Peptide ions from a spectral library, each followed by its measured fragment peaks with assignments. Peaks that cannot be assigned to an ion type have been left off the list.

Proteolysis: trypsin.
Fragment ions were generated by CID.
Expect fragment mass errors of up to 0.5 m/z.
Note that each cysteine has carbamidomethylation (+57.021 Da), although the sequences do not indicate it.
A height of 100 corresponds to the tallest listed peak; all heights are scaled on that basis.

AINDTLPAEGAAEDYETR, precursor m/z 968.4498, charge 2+
mz: 768.4, int: 31 a(8)+
mz: 933.0, int: 100 y(17)++
Conf.: 95%